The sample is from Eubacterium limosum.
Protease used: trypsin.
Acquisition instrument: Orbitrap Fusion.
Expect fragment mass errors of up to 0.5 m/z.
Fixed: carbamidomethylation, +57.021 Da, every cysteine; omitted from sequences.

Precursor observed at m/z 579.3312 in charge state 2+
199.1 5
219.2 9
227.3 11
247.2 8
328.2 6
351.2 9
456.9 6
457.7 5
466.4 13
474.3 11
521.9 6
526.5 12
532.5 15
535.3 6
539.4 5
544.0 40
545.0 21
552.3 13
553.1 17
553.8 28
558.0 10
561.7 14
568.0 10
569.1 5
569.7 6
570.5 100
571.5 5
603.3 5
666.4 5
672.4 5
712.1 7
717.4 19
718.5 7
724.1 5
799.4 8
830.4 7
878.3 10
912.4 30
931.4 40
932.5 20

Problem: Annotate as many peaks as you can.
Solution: y4 at 474.3, y5 +E at 603.3, y6 +N at 717.4, y7 +L at 830.4, y8 +T at 931.4, y8²⁺ at 466.4, b2 +LL at 227.3, b3 +T at 328.2, b6-H2O at 666.4, a2 at 199.1, precursor-H2O²⁺ at 570.5, y6 isotope at 718.5, y8 isotope at 932.5

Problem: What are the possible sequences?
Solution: LLTLNEGELR (prob. 0.99)